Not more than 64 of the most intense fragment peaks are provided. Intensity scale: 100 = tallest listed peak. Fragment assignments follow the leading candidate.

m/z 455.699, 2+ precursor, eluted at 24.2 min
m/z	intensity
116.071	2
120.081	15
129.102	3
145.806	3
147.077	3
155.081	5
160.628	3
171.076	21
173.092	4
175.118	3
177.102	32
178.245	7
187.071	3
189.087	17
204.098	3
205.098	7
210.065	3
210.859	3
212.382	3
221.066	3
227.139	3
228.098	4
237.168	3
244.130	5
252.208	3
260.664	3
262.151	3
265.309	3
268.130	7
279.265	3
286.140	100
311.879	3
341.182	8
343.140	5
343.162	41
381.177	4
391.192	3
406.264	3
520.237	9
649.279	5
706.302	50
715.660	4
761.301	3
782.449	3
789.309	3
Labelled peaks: 175.12 = y1; 262.15 = y2; 391.19 = y3; 520.24 = y4; 649.28 = y5; 706.30 = y6; 205.10 = b2; 177.10 = a2; 120.08 = immonium F
Interpretation: GFGEEESR
Reliability: confident
Lower-ranked matches: none in contention
Molecular formula: C37H55N11O16 | Calculated mass: 909.3828 Da | Bond coverage: 6 of 7 | Taxon: Streptococcus pneumoniae | Order not shown by the fragments: G1-F2

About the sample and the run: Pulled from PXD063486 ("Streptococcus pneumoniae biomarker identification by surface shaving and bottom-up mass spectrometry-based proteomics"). The specimen is from Streptococcus pneumoniae. Experimental condition: strain: CCUG 17113; material: intact cells (surface-shaved peptides); medium: Columbia agar with 5% horse blood; time: 18 h (stationary phase); extract: trypsin surface shaving; method: Orbitrap Fusion Lumos, DDA. Protein cleavage by trypsin.